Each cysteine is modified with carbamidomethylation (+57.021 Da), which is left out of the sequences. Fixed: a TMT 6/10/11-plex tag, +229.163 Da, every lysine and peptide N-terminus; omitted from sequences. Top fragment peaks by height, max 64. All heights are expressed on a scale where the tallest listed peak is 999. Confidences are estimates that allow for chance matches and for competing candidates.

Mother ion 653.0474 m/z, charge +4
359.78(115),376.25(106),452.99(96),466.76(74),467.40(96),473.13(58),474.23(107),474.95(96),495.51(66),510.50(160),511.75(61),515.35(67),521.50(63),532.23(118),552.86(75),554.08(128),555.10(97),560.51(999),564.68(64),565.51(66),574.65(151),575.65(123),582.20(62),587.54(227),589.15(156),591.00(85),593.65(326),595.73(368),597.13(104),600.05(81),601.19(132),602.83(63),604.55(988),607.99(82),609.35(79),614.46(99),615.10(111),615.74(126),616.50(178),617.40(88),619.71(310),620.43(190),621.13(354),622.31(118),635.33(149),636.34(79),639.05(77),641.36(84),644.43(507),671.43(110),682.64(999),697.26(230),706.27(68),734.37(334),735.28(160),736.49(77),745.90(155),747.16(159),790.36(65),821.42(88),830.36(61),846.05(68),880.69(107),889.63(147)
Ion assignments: 376.25 y1, 532.23 y2, 560.51 y8++, 682.64 y10++, 747.16 y11++, 830.36 y12++, 621.13 b3, 734.37 b4, 821.42 b5, 745.90 b10++, 515.35 y2-NH3, 846.05 y13-H3PO4++, 622.31 b3 isotope, 735.28 b4 isotope
Top candidate: DYLLSES[+79.9663]EDEGDNDGERK
Certainty: 0.50
Competing matches: DYLLS[+79.9663]ESEDEGDNDGERK (prob. 0.45)
Protein match: U3 small nucleolar RNA-associated protein 14 homolog A (UTP14A, Q9BVJ6) | Protein's organism: Homo sapiens | Neutral mass: 2608.160 Da

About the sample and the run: Source organism: Homo sapiens. Digestion enzyme: trypsin. Instrument: Orbitrap Fusion Lumos, CID. Fragment m/z values are accurate only to about 0.5.